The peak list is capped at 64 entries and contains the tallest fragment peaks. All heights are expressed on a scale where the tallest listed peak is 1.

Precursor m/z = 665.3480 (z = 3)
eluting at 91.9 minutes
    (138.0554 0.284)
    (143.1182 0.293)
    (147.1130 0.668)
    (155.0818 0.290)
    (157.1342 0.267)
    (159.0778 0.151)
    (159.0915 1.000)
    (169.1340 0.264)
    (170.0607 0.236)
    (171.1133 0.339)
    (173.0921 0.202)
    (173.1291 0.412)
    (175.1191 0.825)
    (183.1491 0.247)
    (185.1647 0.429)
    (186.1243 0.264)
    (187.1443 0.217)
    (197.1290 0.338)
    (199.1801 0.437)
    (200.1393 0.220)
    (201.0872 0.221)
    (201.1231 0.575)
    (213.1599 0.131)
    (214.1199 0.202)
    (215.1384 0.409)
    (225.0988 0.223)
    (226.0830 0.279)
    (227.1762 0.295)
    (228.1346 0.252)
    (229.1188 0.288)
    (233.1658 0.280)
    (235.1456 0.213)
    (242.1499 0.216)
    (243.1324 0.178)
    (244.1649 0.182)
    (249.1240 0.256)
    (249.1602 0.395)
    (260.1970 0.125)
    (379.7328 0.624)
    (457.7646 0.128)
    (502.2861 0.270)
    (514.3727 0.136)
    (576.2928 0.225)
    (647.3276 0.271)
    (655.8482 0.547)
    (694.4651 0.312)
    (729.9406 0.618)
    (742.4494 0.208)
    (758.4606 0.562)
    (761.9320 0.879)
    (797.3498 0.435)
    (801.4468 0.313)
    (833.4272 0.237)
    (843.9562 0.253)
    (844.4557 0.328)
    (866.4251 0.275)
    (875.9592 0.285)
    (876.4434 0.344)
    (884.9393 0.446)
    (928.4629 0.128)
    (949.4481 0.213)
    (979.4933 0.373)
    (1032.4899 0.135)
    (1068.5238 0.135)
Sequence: ENNNPERPVWPM[Oxidation]IILR [90%]
Formula: C88H140N26O25S; Matched intensity: 23%; Bonds covered: 4 of 15; Neutral mass: 1993.022 Da; Order not shown by the fragments: E1-N4, P5-W10, P11-M12
Identified fragments:
    (138.0554 0.284) = unassigned
    (143.1182 0.293) = unassigned
    (147.1130 0.668) = unassigned
    (155.0818 0.290) = unassigned
    (157.1342 0.267) = unassigned
    (159.0778 0.151) = unassigned
    (159.0915 1.000) = immonium W
    (169.1340 0.264) = unassigned
    (170.0607 0.236) = unassigned
    (171.1133 0.339) = unassigned
    (173.0921 0.202) = unassigned
    (173.1291 0.412) = unassigned
    (175.1191 0.825) = y1
    (183.1491 0.247) = unassigned
    (185.1647 0.429) = unassigned
    (186.1243 0.264) = unassigned
    (187.1443 0.217) = unassigned
    (197.1290 0.338) = unassigned
    (199.1801 0.437) = unassigned
    (200.1393 0.220) = unassigned
    (201.0872 0.221) = unassigned
    (201.1231 0.575) = unassigned
    (213.1599 0.131) = unassigned
    (214.1199 0.202) = unassigned
    (215.1384 0.409) = unassigned
    (225.0988 0.223) = unassigned
    (226.0830 0.279) = b2-H2O
    (227.1762 0.295) = unassigned
    (228.1346 0.252) = unassigned
    (229.1188 0.288) = unassigned
    (233.1658 0.280) = unassigned
    (235.1456 0.213) = unassigned
    (242.1499 0.216) = unassigned
    (243.1324 0.178) = unassigned
    (244.1649 0.182) = unassigned
    (249.1240 0.256) = unassigned
    (249.1602 0.395) = unassigned
    (260.1970 0.125) = unassigned
    (379.7328 0.624) = y6++
    (457.7646 0.128) = unassigned
    (502.2861 0.270) = unassigned
    (514.3727 0.136) = y4
    (576.2928 0.225) = unassigned
    (647.3276 0.271) = unassigned
    (655.8482 0.547) = unassigned
    (694.4651 0.312) = y6-CH4SO
    (729.9406 0.618) = unassigned
    (742.4494 0.208) = unassigned
    (758.4606 0.562) = y6
    (761.9320 0.879) = y12++
    (797.3498 0.435) = unassigned
    (801.4468 0.313) = unassigned
    (833.4272 0.237) = unassigned
    (843.9562 0.253) = unassigned
    (844.4557 0.328) = unassigned
    (866.4251 0.275) = unassigned
    (875.9592 0.285) = unassigned
    (876.4434 0.344) = unassigned
    (884.9393 0.446) = unassigned
    (928.4629 0.128) = unassigned
    (949.4481 0.213) = unassigned
    (979.4933 0.373) = unassigned
    (1032.4899 0.135) = b9-H2O
    (1068.5238 0.135) = unassigned

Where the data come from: Enzymatic digestion was performed using trypsin.